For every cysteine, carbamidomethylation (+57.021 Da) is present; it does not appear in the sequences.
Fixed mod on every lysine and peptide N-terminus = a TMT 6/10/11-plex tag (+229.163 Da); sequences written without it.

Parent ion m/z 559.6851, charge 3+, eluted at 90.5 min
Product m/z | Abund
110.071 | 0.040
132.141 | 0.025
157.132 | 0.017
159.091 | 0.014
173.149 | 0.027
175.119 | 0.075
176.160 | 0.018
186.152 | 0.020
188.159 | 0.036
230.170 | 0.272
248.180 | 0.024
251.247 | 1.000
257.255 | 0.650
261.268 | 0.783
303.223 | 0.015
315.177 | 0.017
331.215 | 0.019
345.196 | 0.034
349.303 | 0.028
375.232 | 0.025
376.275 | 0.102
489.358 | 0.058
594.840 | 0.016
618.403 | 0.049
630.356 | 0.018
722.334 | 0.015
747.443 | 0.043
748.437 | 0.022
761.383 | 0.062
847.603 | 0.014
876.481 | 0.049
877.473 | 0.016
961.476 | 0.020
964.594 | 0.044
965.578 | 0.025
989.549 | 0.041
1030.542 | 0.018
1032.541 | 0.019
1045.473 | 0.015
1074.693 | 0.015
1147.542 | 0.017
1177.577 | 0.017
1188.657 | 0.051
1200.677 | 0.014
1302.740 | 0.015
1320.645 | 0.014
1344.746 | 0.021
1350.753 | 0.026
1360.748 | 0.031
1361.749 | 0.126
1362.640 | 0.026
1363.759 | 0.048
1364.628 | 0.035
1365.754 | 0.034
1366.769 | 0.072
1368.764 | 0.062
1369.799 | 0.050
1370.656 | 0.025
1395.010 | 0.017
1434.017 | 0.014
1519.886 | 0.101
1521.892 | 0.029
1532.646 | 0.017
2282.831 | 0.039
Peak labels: 376.275 = y1 +K; 489.358 = y2 +L; 618.403 = y3 +E; 747.443 = y4 +E; 876.481 = y5 +E; 331.215 = b1 +T; 594.840 = b6^2; 303.223 = a1; 230.170 = intact tag
Top candidate: TKIEEELK
Certainty: 90%
Alternatives: -
Matched intensity: 13%
Cleavages seen: 6 of 7
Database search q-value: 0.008
Precursor neutral mass: 1676.033 Da
Residues the ladder does not order: K2-I3

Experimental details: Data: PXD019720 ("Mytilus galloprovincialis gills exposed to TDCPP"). Source species: Mytilus galloprovincialis. Sample details: run type: fraction series; material: gills; mixed conditions: control, solvent control (acetone) and TDCPP 10 µg/L at 7 and 28 days; extract: high pH reversed-phase peptide fraction; fraction: fraction 4. Proteins were cut into peptides with trypsin. Mass spectrometer used: LTQ Orbitrap Elite.